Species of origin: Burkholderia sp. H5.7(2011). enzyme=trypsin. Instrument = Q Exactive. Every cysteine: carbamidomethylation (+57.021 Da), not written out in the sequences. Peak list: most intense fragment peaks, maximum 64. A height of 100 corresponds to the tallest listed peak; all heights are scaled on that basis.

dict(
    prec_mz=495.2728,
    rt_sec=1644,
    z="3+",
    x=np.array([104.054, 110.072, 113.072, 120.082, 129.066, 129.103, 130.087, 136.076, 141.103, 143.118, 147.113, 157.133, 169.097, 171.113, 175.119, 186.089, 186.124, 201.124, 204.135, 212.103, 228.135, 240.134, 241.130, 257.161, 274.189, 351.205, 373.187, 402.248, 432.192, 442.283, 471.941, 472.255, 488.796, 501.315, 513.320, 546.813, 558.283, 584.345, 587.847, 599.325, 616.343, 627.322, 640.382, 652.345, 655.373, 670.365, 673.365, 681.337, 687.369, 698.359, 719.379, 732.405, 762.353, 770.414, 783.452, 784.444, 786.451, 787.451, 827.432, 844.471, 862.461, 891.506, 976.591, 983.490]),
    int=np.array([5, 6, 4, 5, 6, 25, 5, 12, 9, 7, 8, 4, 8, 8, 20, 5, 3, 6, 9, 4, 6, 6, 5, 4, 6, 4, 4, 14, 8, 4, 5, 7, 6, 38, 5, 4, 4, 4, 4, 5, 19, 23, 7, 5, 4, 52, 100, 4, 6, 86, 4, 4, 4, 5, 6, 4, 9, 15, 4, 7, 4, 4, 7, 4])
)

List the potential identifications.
{"LRENGGAIGDVQVR": "99%"}

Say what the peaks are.
| m/z | ion |
|---|---|
| 129.066 | int. GA |
| 143.118 | int. IG-28 |
| 171.113 | int. IG |
| 175.119 | y1 |
| 186.089 | int. GGA |
| 228.135 | int. VQ |
| 257.161 | y2-17 |
| 274.189 | y2 |
| 402.248 | y3 |
| 501.315 | y4 |
| 599.325 | a6 |
| 616.343 | y5 |
| 627.322 | b6 |
| 670.365 | a7 |
| 673.365 | y6 |
| 681.337 | b7-17 |
| 698.359 | b7 |
| 786.451 | y7 |
| 983.490 | b10 |

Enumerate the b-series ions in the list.
b6, b7 and b10.

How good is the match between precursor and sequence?
The m/z calculates to 495.2707, so the error is +4.2 ppm.

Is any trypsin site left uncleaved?
1, located after R2.

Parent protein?
CBS domain protein (DM43_3338, A0AA88Z2E2, Burkholderia cepacia), residues 59 to 72; the same sequence is also encoded elsewhere (other genes: 1).